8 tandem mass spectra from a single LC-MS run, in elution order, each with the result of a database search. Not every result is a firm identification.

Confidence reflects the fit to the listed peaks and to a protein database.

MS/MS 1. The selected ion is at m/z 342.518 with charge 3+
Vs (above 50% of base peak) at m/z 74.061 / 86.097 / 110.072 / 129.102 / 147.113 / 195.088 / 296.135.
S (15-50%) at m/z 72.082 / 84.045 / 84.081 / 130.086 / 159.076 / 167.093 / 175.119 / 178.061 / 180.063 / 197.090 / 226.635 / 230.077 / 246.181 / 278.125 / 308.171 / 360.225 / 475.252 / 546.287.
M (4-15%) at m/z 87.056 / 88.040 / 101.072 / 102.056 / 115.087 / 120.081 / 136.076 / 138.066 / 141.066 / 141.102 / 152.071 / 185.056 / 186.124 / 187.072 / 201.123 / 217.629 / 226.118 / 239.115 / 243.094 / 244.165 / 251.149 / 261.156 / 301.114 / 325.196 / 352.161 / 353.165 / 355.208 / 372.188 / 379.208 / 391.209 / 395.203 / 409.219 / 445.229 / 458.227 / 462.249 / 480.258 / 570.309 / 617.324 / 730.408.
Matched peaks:
ion	m/z
y1+	147.11
y1++	74.06
y2+	246.18
y3+	360.23
y4+	475.25
y5+	546.29
y6+	617.32
y7+	730.41
b2+	159.08
b3+	296.14
b4+	409.22
b5+	480.26
y1-H2O+	129.10
y1-NH3+	130.09
y4-NH3+	458.23
b2-H2O+	141.07
b3-H2O+	278.13
b4-H2O+	391.21
b5-H2O+	462.25
int. GH-CO	167.09
int. AN[Deamidated]	187.07
int. GH	195.09
int. N[Deamidated]N	230.08
int. HL	251.15
int. AN[Deamidated]N	301.11
int. GHL	308.17
int. GHLA	379.21
immonium V	72.08
immonium K-NH3	84.08
immonium L/I	86.10
immonium N	87.06
immonium H	110.07
Call: TGHLAAN[Deamidated]NVK, probability 0.90 or TGHLAANN[Deamidated]VK, probability 0.10
The peaks do not settle the modification site.
Explained intensity: 74% | Observed mass: 1024.532 Da

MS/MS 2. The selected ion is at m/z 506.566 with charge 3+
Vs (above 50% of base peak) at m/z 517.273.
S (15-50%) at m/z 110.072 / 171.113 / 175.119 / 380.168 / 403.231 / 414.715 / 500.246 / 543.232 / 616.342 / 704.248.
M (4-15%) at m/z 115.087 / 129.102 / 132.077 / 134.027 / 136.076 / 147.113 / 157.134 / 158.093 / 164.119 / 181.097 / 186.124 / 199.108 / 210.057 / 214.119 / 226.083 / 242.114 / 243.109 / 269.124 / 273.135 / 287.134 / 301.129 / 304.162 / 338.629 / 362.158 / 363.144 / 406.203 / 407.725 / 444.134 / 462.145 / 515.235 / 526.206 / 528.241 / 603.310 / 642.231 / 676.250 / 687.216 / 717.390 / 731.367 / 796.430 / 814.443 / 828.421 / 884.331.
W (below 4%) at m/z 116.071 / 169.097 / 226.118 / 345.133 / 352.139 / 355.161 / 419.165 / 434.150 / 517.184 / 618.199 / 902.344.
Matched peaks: none made
Call: unassigned
Observed mass: 1516.676 Da

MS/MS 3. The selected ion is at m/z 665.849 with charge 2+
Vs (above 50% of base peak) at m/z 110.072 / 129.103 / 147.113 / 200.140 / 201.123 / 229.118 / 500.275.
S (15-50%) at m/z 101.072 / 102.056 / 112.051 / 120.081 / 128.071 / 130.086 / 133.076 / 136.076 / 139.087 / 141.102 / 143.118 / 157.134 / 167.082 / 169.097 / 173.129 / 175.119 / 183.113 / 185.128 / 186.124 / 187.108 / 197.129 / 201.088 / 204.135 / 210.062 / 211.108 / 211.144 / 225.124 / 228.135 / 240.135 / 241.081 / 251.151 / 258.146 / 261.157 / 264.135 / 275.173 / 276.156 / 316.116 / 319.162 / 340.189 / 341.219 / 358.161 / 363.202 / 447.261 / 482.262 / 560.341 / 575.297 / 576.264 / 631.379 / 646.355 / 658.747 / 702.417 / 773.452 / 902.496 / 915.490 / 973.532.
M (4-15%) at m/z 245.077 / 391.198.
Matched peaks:
ion	m/z
y1+	147.11
y2+	204.14
y3+	261.16
y4+	447.26
y5+	560.34
y6+	631.38
y7+	702.42
y8+	773.45
y9+	902.50
y10+	973.53
b2+	229.12
b3+	358.16
y1-H2O+	129.10
y1-NH3+	130.09
y2-H2O+	186.12
y2-NH3+	187.11
b2-H2O+	211.11
a2+	201.12
int. DEA	316.12
immonium E	102.06
Call: LDEAEAAALK[Carboxymethyl]GGK, probability 0.75
Observed mass: 1329.683 Da

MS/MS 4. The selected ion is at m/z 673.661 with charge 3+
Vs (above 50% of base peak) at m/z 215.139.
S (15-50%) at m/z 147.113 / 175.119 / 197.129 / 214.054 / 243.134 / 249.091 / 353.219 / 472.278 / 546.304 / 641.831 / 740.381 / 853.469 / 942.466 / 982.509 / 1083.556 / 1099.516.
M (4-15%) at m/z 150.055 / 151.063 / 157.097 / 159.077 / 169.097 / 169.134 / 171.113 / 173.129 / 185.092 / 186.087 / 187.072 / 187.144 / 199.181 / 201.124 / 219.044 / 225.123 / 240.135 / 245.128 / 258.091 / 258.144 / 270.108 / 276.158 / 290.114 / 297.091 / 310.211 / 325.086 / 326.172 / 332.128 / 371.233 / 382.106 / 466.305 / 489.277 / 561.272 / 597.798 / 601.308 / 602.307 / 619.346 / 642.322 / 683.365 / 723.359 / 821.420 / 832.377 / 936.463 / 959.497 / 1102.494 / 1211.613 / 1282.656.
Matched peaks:
ion	m/z
y1+	175.12
y4+	489.28
y5+	546.30
y6+	683.37
y7+	740.38
y8+	853.47
y9+	982.51
y10+	1083.56
y11+	1211.61
y12+	1282.66
y12++	641.83
y13++	723.36
b2+	243.13
y11-NH3++	597.80
y17-NH3++	936.46
b2-H2O+	225.12
a2+	215.14
Call: EIIGC[Carbamidomethyl]YAQTELGHGSNLR as its M+1 isotope, probability 0.20 or EIIGC[Carbamidomethyl]YAQ[Deamidated]TELGHGSNLR, probability 0.10
The extra dalton could be deamidation or an isotope peak.
Observed mass: 2017.961 Da (M+1 peak)

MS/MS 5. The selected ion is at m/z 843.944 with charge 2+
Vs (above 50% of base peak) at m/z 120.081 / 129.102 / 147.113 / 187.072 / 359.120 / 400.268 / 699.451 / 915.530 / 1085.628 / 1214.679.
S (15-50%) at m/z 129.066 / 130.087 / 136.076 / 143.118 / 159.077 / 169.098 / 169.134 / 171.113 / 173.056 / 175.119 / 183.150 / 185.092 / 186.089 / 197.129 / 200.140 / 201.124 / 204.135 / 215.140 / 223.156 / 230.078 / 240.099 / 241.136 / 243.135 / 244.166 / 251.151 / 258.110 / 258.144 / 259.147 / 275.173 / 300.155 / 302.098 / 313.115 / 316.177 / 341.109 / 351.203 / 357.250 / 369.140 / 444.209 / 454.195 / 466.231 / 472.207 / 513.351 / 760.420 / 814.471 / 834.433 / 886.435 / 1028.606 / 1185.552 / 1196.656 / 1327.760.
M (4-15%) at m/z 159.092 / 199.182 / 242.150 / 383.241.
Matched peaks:
ion	m/z
y1+	147.11
y3+	400.27
y4+	513.35
y6+	699.45
y8+	915.53
y9+	1028.61
y10+	1085.63
y11+	1214.68
y12+	1327.76
b2+	173.06
b3+	230.08
b4+	359.12
b5+	472.21
y1-H2O+	129.10
y1-NH3+	130.09
y3-NH3+	383.24
y11-H2O+	1196.66
b4-H2O+	341.11
b5-H2O+	454.20
a5+	444.21
prec-H2O++	834.43
int. GL-CO	143.12
int. GE-CO	159.08
int. GL	171.11
int. GE	187.07
int. LT-H2O	197.13
int. LT	215.14
int. EI	243.14
int. GEI	300.16
int. DGE	302.10
Call: GDGEIEGLTDSVLPRK as its M+1 isotope, probability 0.99
Explained intensity: 58% | Observed mass: 1685.873 Da (M+1 peak)

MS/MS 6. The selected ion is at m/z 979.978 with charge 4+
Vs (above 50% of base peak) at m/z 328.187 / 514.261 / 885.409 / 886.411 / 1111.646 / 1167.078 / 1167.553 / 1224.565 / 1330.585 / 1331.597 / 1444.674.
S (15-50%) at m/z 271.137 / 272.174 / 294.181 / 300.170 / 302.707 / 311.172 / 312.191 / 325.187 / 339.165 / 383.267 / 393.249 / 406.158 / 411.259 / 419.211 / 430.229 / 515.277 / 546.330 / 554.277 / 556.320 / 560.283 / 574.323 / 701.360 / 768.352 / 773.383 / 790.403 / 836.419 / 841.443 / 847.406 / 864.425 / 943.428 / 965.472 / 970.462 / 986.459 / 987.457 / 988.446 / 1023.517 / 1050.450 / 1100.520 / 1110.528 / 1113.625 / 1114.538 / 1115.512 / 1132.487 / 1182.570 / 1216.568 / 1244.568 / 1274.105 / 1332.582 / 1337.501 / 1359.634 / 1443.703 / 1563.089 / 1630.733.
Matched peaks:
ion	m/z
y7+++	272.17
y10+	1111.65
y10++	556.32
y15++	841.44
y22++	1167.08
y23++	1224.57
y24++	1274.11
y26++	1359.63
y28++	1444.67
b7+	701.36
b8+	864.43
b8-NH3+	847.41
Call: LVIM[Oxidation]GGNYYAVGNVDGGSSAEYNFHGDPEAASIVLRR as its M+2 isotope, probability 0.90
Explained intensity: 22% | Observed mass: 3915.883 Da (M+2 peak)

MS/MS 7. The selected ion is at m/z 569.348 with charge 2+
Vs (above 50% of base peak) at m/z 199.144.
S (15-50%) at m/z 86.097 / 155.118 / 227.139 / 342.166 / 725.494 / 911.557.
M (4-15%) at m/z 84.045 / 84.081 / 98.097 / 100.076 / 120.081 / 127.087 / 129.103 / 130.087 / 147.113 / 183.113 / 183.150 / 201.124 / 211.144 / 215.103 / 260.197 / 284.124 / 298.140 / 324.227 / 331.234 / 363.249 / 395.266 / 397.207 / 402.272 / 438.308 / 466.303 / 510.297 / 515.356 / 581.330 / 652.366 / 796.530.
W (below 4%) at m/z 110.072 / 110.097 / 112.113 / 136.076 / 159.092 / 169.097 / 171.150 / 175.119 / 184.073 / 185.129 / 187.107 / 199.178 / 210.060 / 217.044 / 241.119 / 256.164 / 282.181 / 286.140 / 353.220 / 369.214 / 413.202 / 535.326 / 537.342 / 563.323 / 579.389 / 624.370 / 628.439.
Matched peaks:
ion	m/z
y1+	147.11
y2+	260.20
y3+	331.23
y4+	402.27
y5+	515.36
y6+	628.44
y7+	725.49
y7++	363.25
y8+	796.53
y9+	911.56
b2+	227.14
b3+	342.17
b4+	413.20
y1-H2O+	129.10
y1-NH3+	130.09
a1+	100.08
a2+	199.14
int. AP	169.10
int. PI-CO	183.15
int. LA	185.13
int. VD-CO	187.11
int. PI	211.14
int. VD	215.10
int. LAA	256.16
int. API	282.18
int. DAP	284.12
int. VDA	286.14
int. PIL	324.23
int. APIL	395.27
int. DAPI	397.21
int. PILAA	466.30
int. PILAAI	579.39
immonium K-NH3	84.08
immonium L/I	86.10
Call: [Delta:H(2)C(2)]-TVDAPILAAIK, probability 0.80
Observed mass: 1136.681 Da

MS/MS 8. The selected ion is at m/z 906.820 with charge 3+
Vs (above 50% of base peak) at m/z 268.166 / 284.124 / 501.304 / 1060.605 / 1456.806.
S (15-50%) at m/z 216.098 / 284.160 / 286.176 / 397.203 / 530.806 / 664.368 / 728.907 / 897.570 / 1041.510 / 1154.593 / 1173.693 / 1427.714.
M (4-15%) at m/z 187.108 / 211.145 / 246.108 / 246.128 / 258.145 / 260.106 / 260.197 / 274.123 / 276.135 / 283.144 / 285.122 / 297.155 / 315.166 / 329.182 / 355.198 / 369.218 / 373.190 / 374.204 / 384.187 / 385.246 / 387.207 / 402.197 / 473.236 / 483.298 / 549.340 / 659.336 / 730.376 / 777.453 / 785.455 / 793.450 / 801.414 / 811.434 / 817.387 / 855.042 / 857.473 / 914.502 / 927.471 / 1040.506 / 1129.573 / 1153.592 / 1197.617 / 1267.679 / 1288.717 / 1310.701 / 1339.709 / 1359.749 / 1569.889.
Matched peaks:
ion	m/z
y2+	260.20
y5+	549.34
y6+	664.37
y7+	777.45
y9+	1060.61
y9++	530.81
y10+	1173.69
y11+	1288.72
y12+	1359.75
y13+	1456.81
y13++	728.91
y14+	1569.89
y14++	785.46
b5+	402.20
y4-NH3+	385.25
b4-H2O+	283.14
b5-H2O+	384.19
b9-H2O+	817.39
a5+	374.20
int. SGT	246.11
int. SAV	258.15
int. PAD	284.12
int. VSQ-H2O	297.16
int. VSQ	315.17
int. SQL	329.18
int. PK[Carboxymethyl]IDFA	730.38
Call: GVSGTFQSAVSQLPADLPK[Carboxymethyl]IDFAALK, probability 0.40
Observed mass: 2717.438 Da

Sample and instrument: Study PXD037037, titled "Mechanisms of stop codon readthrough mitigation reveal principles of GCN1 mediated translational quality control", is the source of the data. Species listed for the study: Caenorhabditis elegans and Homo sapiens. Digested with trypsin. Fragmentation was carried out by HCD, with Q Exactive HF as the instrument.